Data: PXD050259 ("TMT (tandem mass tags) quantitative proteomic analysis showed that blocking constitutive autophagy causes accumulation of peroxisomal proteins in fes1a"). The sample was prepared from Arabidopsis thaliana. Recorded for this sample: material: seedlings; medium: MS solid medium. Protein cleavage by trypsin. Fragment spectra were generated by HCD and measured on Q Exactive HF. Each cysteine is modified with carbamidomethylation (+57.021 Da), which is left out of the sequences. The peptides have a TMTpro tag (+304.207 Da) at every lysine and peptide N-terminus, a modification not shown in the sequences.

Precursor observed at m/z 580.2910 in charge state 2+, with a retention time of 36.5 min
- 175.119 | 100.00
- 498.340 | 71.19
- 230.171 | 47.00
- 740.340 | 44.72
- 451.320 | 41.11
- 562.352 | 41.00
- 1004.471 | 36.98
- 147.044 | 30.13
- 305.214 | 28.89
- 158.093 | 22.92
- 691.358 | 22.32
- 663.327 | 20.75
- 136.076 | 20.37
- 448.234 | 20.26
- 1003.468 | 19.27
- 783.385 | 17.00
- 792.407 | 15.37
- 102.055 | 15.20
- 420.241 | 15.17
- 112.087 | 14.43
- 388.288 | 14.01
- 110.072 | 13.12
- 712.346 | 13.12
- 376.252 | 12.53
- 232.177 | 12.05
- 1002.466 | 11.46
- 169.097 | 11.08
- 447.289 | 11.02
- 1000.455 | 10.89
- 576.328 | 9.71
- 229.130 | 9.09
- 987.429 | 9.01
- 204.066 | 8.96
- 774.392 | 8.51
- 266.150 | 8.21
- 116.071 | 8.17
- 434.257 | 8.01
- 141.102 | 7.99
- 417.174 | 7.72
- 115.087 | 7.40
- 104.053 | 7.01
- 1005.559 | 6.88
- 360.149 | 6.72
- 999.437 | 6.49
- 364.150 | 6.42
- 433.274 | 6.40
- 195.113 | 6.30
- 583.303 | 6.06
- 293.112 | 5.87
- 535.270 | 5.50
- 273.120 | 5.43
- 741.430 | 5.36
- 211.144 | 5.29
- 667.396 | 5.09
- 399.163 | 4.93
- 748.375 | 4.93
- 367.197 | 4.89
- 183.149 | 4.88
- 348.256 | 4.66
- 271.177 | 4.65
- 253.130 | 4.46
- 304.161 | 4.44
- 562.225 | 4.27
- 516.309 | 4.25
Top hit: DYEAMAR [95%]
Modifications: only the fixed ones; Molecular formula: C43[13C]7H79N11[15N]2O16S; Mass error: +0.9 ppm; Explained intensity: 35%; Bond coverage: 5 of 6; Measured neutral mass: 1158.567 Da; Order taken from the database: M5-A6
What each peak is: y1 = 175.119; y4 = 448.234; y6 = 740.340; b1 = 420.241; b2 = 583.303; b3 = 712.346; b4 = 783.385; y1-NH3 = 158.093; y2-NH3 = 229.130; int YEA = 364.150; immonium E = 102.055; immonium M = 104.053; immonium R-NH3 = 112.087; immonium Y = 136.076; intact tag = 305.214